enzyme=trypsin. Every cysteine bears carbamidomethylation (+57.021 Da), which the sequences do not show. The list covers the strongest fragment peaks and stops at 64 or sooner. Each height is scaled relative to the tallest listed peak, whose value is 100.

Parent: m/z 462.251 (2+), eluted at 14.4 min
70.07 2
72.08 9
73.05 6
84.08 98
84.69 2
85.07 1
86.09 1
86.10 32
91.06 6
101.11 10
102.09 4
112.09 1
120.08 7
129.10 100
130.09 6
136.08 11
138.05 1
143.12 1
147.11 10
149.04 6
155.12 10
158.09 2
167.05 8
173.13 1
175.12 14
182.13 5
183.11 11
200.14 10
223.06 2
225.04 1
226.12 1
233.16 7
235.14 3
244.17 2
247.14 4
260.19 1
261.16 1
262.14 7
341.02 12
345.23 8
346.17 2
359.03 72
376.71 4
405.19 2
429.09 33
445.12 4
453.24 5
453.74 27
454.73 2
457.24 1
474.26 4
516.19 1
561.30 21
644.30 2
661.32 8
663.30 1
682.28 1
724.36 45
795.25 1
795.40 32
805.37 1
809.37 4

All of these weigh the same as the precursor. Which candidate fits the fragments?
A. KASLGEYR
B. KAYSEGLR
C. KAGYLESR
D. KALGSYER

Answer: B
The matched b and y ions number 4 for A, 7 for B, 4 for C and 4 for D.

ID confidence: firm
Peak assignments: 84.08 [imm K-NH3], 86.10 [imm L/I], 101.11 [a1], 112.09 [imm R-NH3], 136.08 [imm Y], 158.09 [y1-NH3], 175.12 [y1], 182.13 [b2-H2O], 183.11 [b2-NH3], 200.14 [b2], 345.23 [y3], 346.17 [b3-NH3], 453.24 [precursor-H2O^2+], 453.74 [precursor-NH3^2+], 457.24 [y4-NH3], 474.26 [y4], 561.30 [y5], 724.36 [y6], 795.40 [y7]